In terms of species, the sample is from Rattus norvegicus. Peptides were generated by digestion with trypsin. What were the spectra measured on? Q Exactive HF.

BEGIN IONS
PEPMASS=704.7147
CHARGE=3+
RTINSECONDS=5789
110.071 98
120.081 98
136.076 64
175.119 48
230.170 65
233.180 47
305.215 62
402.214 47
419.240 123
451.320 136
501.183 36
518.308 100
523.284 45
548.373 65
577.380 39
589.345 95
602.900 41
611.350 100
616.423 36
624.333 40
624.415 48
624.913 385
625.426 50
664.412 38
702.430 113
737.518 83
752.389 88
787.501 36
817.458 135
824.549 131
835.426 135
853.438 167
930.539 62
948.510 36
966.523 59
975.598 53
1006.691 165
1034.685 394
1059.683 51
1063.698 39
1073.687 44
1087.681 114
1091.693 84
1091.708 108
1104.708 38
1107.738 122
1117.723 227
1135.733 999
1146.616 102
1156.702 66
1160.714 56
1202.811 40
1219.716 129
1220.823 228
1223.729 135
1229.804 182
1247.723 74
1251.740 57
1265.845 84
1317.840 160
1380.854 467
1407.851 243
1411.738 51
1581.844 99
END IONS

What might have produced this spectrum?
[TMTpro]-W[Dioxidation]TQTLSELDLAVPFR (fairly high)

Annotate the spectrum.
y1	175.119
y3	419.240
y4	518.308
y5	589.345
y6	702.430
y7	817.458
y8	930.539
y10	1146.616
b1	523.284
b2	624.333
b3	752.389
b4	853.438
b5	966.523
y3-17	402.214
b4-18	835.426
b5-18	948.510
imm F	120.081
tag ion	305.215